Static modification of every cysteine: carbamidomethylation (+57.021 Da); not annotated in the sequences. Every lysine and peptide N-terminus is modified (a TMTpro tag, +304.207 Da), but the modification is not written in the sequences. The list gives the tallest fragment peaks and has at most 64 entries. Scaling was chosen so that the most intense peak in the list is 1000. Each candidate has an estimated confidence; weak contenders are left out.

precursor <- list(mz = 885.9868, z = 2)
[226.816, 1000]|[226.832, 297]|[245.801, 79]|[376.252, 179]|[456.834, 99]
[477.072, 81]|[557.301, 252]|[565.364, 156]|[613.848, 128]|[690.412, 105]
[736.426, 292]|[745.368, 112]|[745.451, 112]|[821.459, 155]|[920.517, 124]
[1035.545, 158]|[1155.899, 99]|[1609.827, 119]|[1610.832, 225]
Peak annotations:
565.364 → y3+ +GGK
736.426 → y5+ +GN
376.252 → b1+ +A
690.412 → b4+ +LNS
821.459 → b5+ +M
920.517 → b6+ +V
1035.545 → b7+ +D
Sequence: ALNSMVDGNGGK (confidence 0.99)
Molecular formula: C62[13C]14H129N17[15N]4O24S; Monoisotopic mass: 1769.9591 Da; Mass error: -0.0 ppm; Cleavages seen: 6 of 11; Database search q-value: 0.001; Protein match: Uncharacterized protein (Bd1797, Q6MM47); Species: Bdellovibrio bacteriovorus; Observed mass: 1769.959 Da; Residues whose order the peaks leave open: L2-S4, G8-N9, G10-K12

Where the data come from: Species: Bdellovibrio bacteriovorus HD100. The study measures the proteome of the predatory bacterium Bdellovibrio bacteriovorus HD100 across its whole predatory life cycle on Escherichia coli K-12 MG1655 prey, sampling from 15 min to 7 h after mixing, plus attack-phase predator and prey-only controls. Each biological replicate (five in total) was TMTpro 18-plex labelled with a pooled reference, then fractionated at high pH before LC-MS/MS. Sample details: strain: HD100 and K-12 MG1655; material: cell pellet; genotype: wild type; medium: Ca/HEPES buffer. Enzyme: trypsin. Instrument: Orbitrap Fusion Lumos.